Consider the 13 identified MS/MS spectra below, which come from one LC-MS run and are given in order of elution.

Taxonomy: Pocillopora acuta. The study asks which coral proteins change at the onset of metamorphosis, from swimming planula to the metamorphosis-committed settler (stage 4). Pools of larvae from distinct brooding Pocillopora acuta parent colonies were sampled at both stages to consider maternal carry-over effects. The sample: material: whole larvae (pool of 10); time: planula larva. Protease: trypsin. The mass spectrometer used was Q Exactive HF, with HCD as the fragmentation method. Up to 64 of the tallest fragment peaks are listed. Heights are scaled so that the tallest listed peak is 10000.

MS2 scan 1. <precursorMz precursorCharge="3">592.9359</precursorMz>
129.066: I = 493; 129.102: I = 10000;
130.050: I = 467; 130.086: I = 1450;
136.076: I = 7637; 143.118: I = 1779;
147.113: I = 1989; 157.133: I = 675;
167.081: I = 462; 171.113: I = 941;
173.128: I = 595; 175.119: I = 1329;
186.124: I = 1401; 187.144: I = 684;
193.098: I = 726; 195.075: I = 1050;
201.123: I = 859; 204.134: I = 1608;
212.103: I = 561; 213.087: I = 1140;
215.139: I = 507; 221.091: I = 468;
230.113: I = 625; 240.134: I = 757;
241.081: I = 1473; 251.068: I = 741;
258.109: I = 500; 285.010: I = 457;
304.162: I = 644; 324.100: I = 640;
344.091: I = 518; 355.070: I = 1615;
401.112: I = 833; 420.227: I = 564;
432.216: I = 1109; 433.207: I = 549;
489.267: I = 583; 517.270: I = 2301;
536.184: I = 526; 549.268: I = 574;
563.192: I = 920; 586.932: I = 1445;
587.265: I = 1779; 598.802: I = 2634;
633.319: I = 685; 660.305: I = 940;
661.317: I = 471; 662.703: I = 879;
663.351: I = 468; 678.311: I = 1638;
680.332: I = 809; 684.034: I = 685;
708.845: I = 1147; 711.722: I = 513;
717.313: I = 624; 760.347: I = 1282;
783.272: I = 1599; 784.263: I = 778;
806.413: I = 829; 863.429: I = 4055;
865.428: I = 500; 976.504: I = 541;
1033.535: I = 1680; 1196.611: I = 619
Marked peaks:
129.102 y_1-H2O
136.076 imm(Y)
863.429 y_8
598.802 y_11^2
517.270 y_10^2
147.113 y_1
143.118 GI-CO internal
587.265 precursor-NH3^3
1033.535 y_10
678.311 y_6
204.134 y_2
783.272 b_7-H2O
241.081 b_2-NH3
130.086 y_1-NH3
586.932 precursor-H2O^3
186.124 y_2-H2O
760.347 y_14^2
708.845 y_13^2
432.216 y_8^2
171.113 GI internal
660.305 y_6-H2O
563.192 b_5-H2O
401.112 b_4-NH3
806.413 y_7
680.332 y_12^2
784.263 b_7-NH3
193.098 GY-CO internal
324.100 CGY internal
230.113 a_2
549.268 y_5
420.227 y_4
976.504 y_9
344.091 b_3-NH3
258.109 b_2
221.091 GY internal
Possible sequences:
  QECGYYGIGKEECLGK, probability 90%

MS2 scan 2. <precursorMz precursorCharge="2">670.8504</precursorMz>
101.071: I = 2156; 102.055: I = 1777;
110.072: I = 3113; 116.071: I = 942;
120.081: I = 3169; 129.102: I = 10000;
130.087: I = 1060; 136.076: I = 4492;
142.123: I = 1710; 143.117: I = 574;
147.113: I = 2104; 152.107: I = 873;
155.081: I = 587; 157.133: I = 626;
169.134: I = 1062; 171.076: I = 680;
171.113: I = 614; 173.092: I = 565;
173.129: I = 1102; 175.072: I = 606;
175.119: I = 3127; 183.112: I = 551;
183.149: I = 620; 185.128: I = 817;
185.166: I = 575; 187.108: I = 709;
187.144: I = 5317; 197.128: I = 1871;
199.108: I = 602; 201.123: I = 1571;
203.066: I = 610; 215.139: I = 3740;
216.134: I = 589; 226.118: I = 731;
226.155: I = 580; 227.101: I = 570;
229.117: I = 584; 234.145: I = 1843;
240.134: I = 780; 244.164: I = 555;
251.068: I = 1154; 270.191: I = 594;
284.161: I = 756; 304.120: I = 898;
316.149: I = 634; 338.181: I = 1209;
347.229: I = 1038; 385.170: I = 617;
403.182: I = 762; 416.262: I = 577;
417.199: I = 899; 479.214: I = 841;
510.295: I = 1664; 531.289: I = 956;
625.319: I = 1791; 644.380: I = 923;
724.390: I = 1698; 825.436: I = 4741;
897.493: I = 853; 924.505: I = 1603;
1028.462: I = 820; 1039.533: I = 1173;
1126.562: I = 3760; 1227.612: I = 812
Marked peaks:
129.102 y_1-H2O
187.144 a_2
825.436 y_7
136.076 imm(Y)
1126.562 y_10
215.139 b_2
147.113 y_1
197.128 b_2-H2O
234.145 y_2
625.319 y_5
724.390 y_6
510.295 y_4
924.505 y_8
201.123 VT internal
1039.533 y_9
173.129 VT-CO internal
130.087 y_1-NH3
347.229 y_3
417.199 b_4
479.214 TVDY internal
1227.612 y_11
403.182 TSDV internal
284.161 b_3-H2O
316.149 DVT internal
203.066 SD internal
175.072 SD-CO internal
216.134 y_2-H2O
183.112 VT-H2O internal
Possible sequences:
  LTSDVTVDYISK, probability 99%
Elemental formula: C59H97N13O22
Bonds covered: 11 of 11

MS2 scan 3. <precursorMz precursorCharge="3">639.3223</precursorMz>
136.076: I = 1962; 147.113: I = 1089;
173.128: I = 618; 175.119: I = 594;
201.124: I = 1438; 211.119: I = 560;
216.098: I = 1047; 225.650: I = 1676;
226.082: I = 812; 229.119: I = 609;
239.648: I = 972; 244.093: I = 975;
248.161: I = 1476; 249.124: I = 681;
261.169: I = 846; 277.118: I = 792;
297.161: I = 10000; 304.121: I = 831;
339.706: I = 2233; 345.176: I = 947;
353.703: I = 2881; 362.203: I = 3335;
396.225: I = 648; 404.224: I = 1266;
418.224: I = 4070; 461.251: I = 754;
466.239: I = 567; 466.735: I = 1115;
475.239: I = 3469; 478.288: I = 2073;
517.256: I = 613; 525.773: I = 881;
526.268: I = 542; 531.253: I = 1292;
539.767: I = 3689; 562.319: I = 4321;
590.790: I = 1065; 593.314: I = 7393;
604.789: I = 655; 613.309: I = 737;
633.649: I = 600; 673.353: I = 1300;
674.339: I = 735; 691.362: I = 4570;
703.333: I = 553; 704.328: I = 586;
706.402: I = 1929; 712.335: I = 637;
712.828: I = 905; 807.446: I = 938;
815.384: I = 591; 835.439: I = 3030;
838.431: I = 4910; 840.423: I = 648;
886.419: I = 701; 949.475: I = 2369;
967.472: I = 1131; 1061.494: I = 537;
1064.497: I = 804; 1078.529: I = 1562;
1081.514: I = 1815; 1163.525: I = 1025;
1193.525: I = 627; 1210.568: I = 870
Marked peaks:
297.161 b_5^2
593.314 b_5
838.431 y_7
691.362 y_6
562.319 y_5
418.224 b_7^2
539.767 b_9^2
362.203 y_3
835.439 b_7
353.703 b_6^2
949.475 b_8
478.288 b_4
706.402 b_6
1081.514 y_9
1078.529 b_9
248.161 y_2
201.124 SI internal
673.353 y_6-H2O
531.253 b_9-NH3^2
967.472 y_8
466.735 b_8-NH3^2
147.113 y_1
216.098 NT internal
244.093 EN internal
239.648 b_4^2
345.176 y_3-NH3
807.446 a_7
712.828 b_12-NH3^2
226.082 EN-H2O internal
1064.497 y_9-NH3
277.118 EF internal
674.339 y_6-NH3
249.124 EF-CO internal
604.789 b_10-NH3^2
712.335 b_12-H2O^2
1193.525 y_10-NH3
173.128 SI-CO internal
229.119 DL internal
633.649 precursor-NH3^3
466.239 b_8-H2O^2
211.119 b_2-NH3
1061.494 b_9-NH3
Possible sequences:
  ARIHDLENEFESINTK, probability 99%
Elemental formula: C82H130N24O29
Bonds covered: 11 of 15

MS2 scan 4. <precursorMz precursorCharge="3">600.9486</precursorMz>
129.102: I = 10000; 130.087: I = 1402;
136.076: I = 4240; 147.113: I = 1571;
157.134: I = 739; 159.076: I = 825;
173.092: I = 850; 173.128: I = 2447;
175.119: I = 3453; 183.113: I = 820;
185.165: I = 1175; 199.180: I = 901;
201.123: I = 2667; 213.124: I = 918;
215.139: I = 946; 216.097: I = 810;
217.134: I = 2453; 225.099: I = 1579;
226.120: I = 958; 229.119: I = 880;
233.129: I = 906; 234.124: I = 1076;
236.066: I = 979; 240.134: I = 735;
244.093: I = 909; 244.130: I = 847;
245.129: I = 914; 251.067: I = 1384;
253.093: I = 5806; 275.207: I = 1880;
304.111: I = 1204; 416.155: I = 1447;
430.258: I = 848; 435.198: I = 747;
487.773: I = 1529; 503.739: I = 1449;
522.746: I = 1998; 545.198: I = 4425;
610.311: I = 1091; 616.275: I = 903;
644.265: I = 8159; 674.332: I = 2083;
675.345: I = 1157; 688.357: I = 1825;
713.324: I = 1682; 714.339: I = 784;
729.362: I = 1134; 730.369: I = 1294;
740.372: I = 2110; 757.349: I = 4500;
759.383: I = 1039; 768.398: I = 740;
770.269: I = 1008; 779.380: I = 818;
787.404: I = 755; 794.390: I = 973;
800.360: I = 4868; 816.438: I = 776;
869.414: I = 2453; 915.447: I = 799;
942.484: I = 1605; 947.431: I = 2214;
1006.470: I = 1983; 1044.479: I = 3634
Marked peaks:
129.102 y_1-H2O
644.265 b_5
253.093 b_2
800.360 y_7
757.349 b_6
545.198 b_4
136.076 imm(Y)
1044.479 y_9
201.123 EV-CO internal
217.134 PF-CO internal
947.431 y_8
522.746 y_9^2
275.207 y_2
713.324 y_6
225.099 a_2
147.113 y_1
416.155 b_3
130.087 y_1-NH3
610.311 y_5
245.129 PF internal
616.275 a_5
229.119 EV internal
244.130 DK internal
Possible sequences:
  DHYEVIPFSCGYDKK, probability 90%

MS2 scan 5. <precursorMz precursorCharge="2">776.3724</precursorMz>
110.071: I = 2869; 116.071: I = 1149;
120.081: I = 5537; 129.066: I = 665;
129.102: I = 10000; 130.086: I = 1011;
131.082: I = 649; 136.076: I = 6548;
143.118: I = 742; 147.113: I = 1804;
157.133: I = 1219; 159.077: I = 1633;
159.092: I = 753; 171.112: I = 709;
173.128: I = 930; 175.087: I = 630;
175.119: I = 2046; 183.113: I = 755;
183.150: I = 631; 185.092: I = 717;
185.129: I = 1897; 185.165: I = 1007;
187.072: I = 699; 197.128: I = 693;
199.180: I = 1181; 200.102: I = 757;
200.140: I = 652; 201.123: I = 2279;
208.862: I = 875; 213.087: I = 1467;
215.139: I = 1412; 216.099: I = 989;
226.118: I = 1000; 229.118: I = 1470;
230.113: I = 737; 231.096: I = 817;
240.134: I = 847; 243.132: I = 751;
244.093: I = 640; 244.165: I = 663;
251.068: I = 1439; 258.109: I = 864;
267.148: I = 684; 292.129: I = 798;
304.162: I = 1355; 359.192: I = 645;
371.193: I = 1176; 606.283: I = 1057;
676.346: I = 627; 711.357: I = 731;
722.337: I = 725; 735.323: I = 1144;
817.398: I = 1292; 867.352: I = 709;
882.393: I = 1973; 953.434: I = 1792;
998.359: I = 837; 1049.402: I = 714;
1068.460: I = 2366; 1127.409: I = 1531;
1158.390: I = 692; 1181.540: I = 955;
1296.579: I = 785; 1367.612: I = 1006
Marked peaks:
120.081 imm(F)
1068.460 y_9
175.119 y_1
882.393 y_7
185.129 b_2
953.434 y_8
157.133 a_2
371.193 b_4
735.323 y_6
606.283 y_5
1367.612 y_12
1181.540 y_10
258.109 AAD internal
1296.579 y_11
Possible sequences:
  IAADLDAFESDQTR, probability 90%
Elemental formula: C65H102N18O26
Bonds covered: 9 of 13

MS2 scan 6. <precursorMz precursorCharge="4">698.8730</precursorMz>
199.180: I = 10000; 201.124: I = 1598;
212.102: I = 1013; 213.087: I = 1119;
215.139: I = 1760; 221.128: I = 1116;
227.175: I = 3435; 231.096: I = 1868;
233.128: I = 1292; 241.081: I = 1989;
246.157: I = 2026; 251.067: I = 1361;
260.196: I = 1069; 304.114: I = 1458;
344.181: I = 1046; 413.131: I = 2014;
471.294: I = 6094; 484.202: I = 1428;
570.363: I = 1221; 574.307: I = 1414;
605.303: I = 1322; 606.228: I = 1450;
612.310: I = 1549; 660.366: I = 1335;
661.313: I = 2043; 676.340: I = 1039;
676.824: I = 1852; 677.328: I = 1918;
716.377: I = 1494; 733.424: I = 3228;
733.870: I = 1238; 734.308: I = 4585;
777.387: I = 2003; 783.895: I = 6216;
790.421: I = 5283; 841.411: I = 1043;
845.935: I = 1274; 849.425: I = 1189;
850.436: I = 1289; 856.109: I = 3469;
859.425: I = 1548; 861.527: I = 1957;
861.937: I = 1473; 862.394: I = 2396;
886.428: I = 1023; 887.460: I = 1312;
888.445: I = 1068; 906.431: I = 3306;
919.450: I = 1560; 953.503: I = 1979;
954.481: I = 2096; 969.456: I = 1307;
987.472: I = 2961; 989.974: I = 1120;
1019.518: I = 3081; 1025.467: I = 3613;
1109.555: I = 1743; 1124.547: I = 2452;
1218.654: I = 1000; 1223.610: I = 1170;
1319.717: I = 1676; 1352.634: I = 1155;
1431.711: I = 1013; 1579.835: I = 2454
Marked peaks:
199.180 a_2
471.294 y_4
790.421 y_13^2
856.109 y_23^3
227.175 b_2
733.424 y_6
1579.835 y_13
953.503 y_16^2
861.527 y_7
1319.717 y_11
660.366 y_11^2
845.935 y_14-NH3^2
570.363 y_5
260.196 y_2
1218.654 y_10
Possible sequences:
  IITTGDKGTPTQPYTEDIKYVPNLK, probability 90%
Elemental formula: C126H202N30O41
Bonds covered: 10 of 24

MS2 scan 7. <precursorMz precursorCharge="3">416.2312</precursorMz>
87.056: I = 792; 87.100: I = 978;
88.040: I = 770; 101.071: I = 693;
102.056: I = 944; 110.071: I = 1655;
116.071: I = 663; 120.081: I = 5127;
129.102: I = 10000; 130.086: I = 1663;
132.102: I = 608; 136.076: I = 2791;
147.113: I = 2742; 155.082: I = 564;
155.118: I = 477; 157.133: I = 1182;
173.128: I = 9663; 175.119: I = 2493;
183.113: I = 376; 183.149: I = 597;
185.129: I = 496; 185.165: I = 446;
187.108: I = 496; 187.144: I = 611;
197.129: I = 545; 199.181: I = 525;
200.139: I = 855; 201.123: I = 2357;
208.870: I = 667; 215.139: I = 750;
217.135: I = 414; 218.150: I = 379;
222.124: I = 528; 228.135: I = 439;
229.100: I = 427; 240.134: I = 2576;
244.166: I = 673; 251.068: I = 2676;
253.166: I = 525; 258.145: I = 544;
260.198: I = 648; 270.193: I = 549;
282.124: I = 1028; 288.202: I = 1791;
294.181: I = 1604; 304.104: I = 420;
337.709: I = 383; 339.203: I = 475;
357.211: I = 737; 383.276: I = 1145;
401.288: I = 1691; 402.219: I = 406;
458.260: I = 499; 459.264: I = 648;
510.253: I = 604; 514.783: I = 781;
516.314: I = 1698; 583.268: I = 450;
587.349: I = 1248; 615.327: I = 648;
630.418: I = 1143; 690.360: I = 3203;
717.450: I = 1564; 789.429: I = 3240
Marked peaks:
173.128 a_2
789.429 y_7
690.360 y_6
175.119 y_1
201.123 b_2
288.202 y_2
516.314 y_4
401.288 y_3
294.181 y_5^2
587.349 y_5
383.276 y_3-H2O
102.056 imm(E)
514.783 y_9-H2O^2
88.040 imm(D)
357.211 EKV internal
459.264 y_8^2
270.193 y_2-H2O
458.260 b_4
339.203 EKV-H2O internal
402.219 KVCA internal
183.113 b_2-H2O
Possible sequences:
  SLEKVCADLIR, probability 90%

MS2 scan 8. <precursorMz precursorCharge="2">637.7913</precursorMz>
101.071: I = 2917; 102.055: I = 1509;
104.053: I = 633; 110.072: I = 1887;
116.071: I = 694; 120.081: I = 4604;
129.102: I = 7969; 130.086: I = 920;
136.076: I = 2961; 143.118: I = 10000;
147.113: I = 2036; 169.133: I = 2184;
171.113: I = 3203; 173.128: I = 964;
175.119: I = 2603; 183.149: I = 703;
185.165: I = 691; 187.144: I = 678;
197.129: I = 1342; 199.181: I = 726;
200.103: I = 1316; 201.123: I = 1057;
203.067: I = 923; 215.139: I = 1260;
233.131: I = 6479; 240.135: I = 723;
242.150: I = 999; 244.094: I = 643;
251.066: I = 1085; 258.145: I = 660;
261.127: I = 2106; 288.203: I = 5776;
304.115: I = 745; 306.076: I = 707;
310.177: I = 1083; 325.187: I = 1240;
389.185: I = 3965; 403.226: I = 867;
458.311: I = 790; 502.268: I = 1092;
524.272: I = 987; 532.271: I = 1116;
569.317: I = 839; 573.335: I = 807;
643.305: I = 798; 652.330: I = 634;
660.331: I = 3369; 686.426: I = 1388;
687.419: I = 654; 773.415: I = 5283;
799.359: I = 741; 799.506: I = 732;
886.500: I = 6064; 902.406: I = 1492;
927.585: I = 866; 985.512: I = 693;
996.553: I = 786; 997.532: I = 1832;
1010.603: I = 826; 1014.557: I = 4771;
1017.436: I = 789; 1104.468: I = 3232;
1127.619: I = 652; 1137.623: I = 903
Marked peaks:
143.118 a_2
129.102 y_1-H2O
120.081 imm(F)
1104.468 y_9
171.113 b_2
136.076 imm(Y)
101.071 imm(Q)
147.113 y_1
902.406 y_7
310.177 y_2
524.272 y_4
130.086 y_1-NH3
1017.436 y_8
240.135 b_3-H2O
306.076 SDC internal
258.145 b_3
652.330 y_5
Possible sequences:
  GISDCFQDVYK, probability 90%

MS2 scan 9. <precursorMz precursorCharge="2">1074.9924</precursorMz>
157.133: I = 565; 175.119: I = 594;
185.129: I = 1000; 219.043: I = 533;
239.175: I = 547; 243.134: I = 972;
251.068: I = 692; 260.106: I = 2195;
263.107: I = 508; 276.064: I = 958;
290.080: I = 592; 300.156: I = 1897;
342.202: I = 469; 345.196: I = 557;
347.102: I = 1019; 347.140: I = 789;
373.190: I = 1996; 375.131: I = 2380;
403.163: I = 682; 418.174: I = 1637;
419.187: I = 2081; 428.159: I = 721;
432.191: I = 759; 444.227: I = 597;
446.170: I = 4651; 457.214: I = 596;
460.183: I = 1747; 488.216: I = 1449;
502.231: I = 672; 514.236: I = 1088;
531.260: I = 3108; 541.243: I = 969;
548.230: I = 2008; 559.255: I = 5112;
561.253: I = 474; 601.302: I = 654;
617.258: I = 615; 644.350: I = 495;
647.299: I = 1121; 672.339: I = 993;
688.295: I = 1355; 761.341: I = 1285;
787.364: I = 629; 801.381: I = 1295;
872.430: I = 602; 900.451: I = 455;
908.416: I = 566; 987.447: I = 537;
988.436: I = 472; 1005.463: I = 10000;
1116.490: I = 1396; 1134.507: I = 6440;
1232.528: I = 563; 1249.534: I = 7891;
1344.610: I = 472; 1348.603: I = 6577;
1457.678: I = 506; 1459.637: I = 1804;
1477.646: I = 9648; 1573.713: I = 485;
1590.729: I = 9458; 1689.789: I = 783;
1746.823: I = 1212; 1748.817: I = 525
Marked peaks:
1005.463 y_8
1477.646 y_12
1590.729 y_13
1249.534 y_10
1348.603 y_11
1134.507 y_9
559.255 b_6
531.260 a_6
375.131 DCGV internal
260.106 CGV internal
419.187 y_3
548.230 y_4
373.190 CGVI internal
300.156 b_3
1459.637 y_12-H2O
460.183 b_5
488.216 EPFN internal
1116.490 y_9-H2O
801.381 b_8
761.341 y_6
1746.823 y_15
647.299 y_5
347.102 ADCG internal
185.129 b_2
672.339 b_7
243.134 IE internal
541.243 b_6-H2O
276.064 DCG internal
1689.789 y_14
432.191 a_5
403.163 b_4
290.080 ADC internal
908.416 y_7
157.133 a_2
987.447 y_8-H2O
219.043 DC internal
1573.713 y_13-NH3
988.436 y_8-NH3
342.202 VIE internal
900.451 b_9
Possible sequences:
  IADCGVIEVDEPFNVERED, probability 90%

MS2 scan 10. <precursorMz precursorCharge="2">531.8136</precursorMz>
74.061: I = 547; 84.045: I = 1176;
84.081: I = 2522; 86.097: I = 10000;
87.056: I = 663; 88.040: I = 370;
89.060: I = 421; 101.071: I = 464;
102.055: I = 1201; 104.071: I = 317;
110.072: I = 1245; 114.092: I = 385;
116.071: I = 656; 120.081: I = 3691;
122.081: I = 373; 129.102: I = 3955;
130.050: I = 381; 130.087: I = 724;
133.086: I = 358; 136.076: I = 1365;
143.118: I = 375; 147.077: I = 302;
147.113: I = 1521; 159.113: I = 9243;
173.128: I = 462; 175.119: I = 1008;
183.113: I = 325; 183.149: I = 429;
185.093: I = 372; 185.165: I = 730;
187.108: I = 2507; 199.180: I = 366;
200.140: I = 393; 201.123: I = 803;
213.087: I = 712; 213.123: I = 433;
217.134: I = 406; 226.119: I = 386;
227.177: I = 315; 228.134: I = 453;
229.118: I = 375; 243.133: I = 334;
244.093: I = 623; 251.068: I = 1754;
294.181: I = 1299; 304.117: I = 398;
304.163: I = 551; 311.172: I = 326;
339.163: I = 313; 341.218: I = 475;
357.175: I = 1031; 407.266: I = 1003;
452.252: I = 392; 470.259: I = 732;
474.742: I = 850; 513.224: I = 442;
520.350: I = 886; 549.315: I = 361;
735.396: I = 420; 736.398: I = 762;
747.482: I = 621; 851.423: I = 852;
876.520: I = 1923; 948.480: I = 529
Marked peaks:
86.097 imm(L/I)
159.113 a_2
129.102 y_1-H2O
120.081 imm(F)
84.081 imm(K-NH3)
187.108 b_2
876.520 y_7
147.113 y_1
294.181 y_2
102.055 imm(E)
84.045 imm(E-H2O)
357.175 ENI internal
407.266 y_3
520.350 y_4
201.123 VE-CO internal
470.259 ENIL internal
130.087 y_1-NH3
87.056 imm(N)
244.093 EN internal
747.482 y_6
341.218 NIL internal
228.134 NI internal
200.140 NI-CO internal
229.118 VE internal
199.180 IL-CO internal
227.177 IL internal
Possible sequences:
  SVENILLFK, probability 99%
Elemental formula: C50H83N11O14
Bonds covered: 6 of 8

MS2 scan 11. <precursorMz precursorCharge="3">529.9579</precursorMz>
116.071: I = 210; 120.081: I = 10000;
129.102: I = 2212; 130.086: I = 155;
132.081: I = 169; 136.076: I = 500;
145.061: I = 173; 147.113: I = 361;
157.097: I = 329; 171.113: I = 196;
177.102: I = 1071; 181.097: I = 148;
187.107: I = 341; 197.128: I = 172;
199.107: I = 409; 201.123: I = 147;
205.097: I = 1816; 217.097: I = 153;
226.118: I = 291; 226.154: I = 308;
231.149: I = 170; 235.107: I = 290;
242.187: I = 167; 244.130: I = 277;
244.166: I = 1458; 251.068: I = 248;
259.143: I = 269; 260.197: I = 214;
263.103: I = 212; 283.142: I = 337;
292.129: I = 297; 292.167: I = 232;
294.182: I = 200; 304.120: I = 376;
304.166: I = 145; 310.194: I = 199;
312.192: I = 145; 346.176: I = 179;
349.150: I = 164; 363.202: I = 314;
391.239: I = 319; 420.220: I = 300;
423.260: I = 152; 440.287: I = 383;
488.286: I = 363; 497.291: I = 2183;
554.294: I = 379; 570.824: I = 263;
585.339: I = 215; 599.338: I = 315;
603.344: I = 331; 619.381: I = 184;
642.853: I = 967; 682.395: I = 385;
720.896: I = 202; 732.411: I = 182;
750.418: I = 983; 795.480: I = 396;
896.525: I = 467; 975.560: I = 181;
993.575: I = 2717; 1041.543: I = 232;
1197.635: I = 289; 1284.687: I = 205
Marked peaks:
120.081 imm(F)
993.575 y_8
129.102 y_1-H2O
497.291 y_8^2
205.097 b_2
244.166 y_2
177.102 a_2
750.418 PTLKYF internal
642.853 y_11^2
136.076 imm(Y)
896.525 y_7
199.107 PT internal
795.480 y_6
682.395 y_5
440.287 PTLK internal
554.294 y_4
488.286 y_8-H2O^2
147.113 y_1
187.107 VS internal
157.097 GV internal
391.239 y_3
599.338 y_10^2
226.154 y_2-H2O
292.129 SGF internal
226.118 GVS-H2O internal
1197.635 b_11
244.130 GVS internal
570.824 y_9^2
292.167 KY internal
1284.687 y_11
720.896 y_13^2
294.182 PTL-H2O internal
171.113 PT-CO internal
975.560 y_8-H2O
346.176 FPT internal
145.061 SG internal
242.187 LK internal
130.086 y_1-NH3
181.097 PT-H2O internal
304.166 b_3
312.192 PTL internal
Possible sequences:
  FGVSGFPTLKYFPK, probability 99%
Elemental formula: C80H114N16O18
Bonds covered: 13 of 13

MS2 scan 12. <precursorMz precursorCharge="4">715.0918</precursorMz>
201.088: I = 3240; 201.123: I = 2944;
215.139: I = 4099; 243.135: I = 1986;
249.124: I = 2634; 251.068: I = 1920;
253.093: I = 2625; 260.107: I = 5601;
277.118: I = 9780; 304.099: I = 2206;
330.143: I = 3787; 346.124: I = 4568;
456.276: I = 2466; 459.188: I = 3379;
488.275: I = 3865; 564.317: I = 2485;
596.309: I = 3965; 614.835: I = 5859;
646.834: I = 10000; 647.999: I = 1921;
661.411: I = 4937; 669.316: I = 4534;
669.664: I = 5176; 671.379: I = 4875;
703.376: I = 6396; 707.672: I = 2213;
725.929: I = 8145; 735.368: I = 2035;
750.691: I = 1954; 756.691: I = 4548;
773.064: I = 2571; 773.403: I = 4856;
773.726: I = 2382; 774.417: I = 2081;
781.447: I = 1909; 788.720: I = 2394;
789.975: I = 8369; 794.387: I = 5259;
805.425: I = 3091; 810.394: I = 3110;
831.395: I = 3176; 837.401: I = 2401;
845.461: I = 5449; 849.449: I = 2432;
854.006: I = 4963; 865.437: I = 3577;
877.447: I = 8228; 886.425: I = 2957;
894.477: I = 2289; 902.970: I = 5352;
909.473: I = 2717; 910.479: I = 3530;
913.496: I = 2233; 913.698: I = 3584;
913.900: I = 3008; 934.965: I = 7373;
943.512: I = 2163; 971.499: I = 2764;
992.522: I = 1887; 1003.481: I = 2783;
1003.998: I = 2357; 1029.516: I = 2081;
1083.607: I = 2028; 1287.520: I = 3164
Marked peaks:
646.834 y_11^2
877.447 y_16^2
934.965 y_17^2
703.376 y_12^2
614.835 y_11-CH4SO^2
794.387 y_21^3
671.379 y_12-CH4SO^2
346.124 TDE internal
756.691 y_20^3
596.309 y_10^2
488.275 y_8^2
330.143 b_3-H2O
459.188 b_4-H2O
201.088 b_2
1287.520 b_12-H2O
805.425 y_14^2
886.425 y_23^3
1003.481 y_18^2
456.276 y_8-CH4SO^2
837.401 y_22^3
707.672 y_19^3
Possible sequences:
  EAFELFDHDGSGFITTDEIGVVM(ox)RR, probability 99%
Elemental formula: C125H189N33O42S
Bonds covered: 13 of 24

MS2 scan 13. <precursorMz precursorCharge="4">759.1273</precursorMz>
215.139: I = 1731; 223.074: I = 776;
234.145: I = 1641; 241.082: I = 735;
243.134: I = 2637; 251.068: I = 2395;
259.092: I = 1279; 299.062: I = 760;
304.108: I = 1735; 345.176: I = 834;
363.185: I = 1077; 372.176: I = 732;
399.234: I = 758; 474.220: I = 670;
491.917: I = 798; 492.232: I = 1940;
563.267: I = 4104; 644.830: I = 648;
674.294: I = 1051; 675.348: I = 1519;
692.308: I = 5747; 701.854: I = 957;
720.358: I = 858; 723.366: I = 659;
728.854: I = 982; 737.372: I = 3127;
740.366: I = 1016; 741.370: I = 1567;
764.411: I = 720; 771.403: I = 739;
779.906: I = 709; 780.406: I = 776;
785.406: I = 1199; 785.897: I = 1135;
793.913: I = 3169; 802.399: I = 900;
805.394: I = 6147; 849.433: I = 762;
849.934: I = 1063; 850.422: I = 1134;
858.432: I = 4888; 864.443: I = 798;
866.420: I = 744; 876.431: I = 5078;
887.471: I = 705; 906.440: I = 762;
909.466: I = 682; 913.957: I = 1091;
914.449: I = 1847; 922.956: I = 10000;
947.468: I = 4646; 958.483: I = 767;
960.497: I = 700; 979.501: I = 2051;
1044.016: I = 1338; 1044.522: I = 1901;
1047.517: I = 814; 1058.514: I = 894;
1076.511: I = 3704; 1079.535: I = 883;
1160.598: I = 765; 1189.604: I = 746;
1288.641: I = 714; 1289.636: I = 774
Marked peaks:
922.956 b_15^2
805.394 y_7
692.308 y_6
876.431 y_8
858.432 b_14^2
947.468 y_9
563.267 y_5
1076.511 y_10
793.913 b_13^2
737.372 b_12^2
243.134 LE internal
979.501 b_16^2
492.232 y_4
1044.522 b_17^2 M+1
914.449 b_15-NH3^2
215.139 LE-CO internal
234.145 y_2
675.348 b_5
1044.016 b_17^2
259.092 EE internal
785.406 b_13-NH3^2
913.957 b_15-H2O^2
363.185 y_3
849.934 b_14-H2O^2 M+1
674.294 y_6-H2O
728.854 b_12-NH3^2
701.854 b_11^2
1058.514 y_19^2
1079.535 b_18^2
345.176 y_3-H2O
1047.517 b_8
491.917 b_12^3
1289.636 b_10 M+1
1160.598 b_9
849.433 b_14-H2O^2
399.234 b_3
1189.604 y_11
241.082 EE-H2O internal
372.176 LEE internal
1288.641 b_10
474.220 y_4-H2O
644.830 b_10^2
Possible sequences:
  RLEFEKDELQNALEEIEAALEAEESK, probability 99%
Elemental formula: C130H209N33O50
Bonds covered: 20 of 25